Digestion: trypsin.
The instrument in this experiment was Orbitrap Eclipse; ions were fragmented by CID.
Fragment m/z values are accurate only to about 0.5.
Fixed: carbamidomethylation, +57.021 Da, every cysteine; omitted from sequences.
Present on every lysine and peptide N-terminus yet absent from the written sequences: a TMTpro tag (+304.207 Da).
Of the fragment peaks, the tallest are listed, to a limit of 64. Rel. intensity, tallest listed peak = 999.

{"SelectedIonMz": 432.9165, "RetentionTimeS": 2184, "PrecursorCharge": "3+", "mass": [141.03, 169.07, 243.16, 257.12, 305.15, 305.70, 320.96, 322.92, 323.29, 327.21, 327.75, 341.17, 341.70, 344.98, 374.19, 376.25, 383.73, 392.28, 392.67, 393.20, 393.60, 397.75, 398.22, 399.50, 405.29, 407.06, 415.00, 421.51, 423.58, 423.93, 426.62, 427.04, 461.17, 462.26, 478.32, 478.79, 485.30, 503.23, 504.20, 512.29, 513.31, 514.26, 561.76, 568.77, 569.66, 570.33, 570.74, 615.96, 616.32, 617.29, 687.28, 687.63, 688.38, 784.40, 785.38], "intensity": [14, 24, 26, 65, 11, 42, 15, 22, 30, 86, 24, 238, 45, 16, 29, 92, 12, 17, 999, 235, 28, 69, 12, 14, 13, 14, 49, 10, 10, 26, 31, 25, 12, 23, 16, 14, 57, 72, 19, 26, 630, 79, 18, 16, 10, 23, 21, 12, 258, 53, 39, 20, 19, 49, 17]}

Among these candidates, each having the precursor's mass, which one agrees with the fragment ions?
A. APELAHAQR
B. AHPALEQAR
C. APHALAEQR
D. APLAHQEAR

(B)

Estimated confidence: confident, 99%
Labelled peaks:
m/z 257.12: b2(2+)
m/z 305.70: b3(2+)
m/z 341.17: b4(2+)
m/z 374.19: y3
m/z 376.25: b1
m/z 392.67: y7(2+)
m/z 397.75: b5(2+)
m/z 462.26: b6(2+)
m/z 503.23: y4
m/z 504.20: y4 isotope
m/z 513.31: b2
m/z 514.26: b2 isotope
m/z 616.32: y5
m/z 617.29: y5 isotope
m/z 687.28: y6
m/z 784.40: y7
m/z 785.38: y7 isotope